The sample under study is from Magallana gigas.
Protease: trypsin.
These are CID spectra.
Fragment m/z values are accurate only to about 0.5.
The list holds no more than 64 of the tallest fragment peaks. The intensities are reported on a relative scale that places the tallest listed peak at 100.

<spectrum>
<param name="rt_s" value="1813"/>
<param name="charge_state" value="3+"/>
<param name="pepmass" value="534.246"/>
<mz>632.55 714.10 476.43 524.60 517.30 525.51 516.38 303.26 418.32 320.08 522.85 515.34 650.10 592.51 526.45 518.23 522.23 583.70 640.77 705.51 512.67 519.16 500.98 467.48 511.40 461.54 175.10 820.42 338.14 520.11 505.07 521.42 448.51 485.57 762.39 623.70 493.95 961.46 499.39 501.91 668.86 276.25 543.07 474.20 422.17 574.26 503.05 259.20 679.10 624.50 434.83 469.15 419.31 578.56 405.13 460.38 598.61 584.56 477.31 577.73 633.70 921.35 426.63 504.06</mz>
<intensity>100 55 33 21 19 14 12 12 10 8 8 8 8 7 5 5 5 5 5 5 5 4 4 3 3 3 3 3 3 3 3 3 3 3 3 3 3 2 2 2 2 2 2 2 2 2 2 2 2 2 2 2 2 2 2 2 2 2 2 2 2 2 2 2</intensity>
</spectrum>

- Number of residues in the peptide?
  It has 13 residues.

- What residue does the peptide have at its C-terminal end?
  R, that is, arginine.

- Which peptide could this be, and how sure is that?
  SSYPDEKNYVDQR
Assignment confidence: near certain
Runners-up: none close

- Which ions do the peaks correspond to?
  632.55  y10(2+)
714.10  y11(2+) or b12(2+)
476.43  y11(3+)
517.30  y4
303.26  y2
418.32  y3
320.08  b3-H2O
592.51  b10(2+)
518.23  y4 M+1
338.14  b3
419.31  y3 M+1

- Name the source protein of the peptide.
  Spectrin beta chain, brain 4 (A0A8W8I7X5), residues 1143 to 1155; number of other genes with the same peptide: 1.